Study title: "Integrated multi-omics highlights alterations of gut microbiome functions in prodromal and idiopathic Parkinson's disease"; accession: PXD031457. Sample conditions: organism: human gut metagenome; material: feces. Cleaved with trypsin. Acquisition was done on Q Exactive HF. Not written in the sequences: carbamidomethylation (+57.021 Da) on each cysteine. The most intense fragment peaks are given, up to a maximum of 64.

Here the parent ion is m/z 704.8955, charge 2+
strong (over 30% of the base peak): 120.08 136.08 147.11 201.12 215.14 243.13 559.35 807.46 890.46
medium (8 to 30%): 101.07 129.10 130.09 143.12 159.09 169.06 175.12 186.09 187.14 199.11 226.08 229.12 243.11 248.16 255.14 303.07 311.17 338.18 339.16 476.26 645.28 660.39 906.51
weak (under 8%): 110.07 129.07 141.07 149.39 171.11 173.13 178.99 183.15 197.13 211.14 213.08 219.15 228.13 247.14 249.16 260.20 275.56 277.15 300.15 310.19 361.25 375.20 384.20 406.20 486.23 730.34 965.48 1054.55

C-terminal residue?
Lysine, K.

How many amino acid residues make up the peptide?
Residues: 13.

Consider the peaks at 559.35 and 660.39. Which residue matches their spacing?
A gap of 101.04 fits threonine (T), residue mass 101.05.

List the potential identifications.
QGGLFVFTPTITK
Confidence: confident, 99%

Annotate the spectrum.
147.11 y1 | 248.16 y2 | 361.25 y3 | 559.35 y5 | 660.39 y6 | 807.46 y7 | 906.51 y8 | 186.09 b2 | 243.11 b3 | 129.10 y1-H2O | 130.09 y1-NH3 | 169.06 b2-NH3 | 226.08 b3-NH3 | 338.18 b4-H2O | 339.16 b4-NH3 | 486.23 b5-NH3 | 101.07 a1 | 228.13 internal GGL | 300.15 internal TPT | 375.20 internal GGLF | 120.08 imm. F

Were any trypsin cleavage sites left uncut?
Count: 0.

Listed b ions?
b2 and b3.

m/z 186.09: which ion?
The peak at m/z 186.09 is assigned to b2, which represents the first 2 residues (QG), charge 1+.

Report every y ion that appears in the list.
y1, y2, y3, y5, y6, y7 and y8.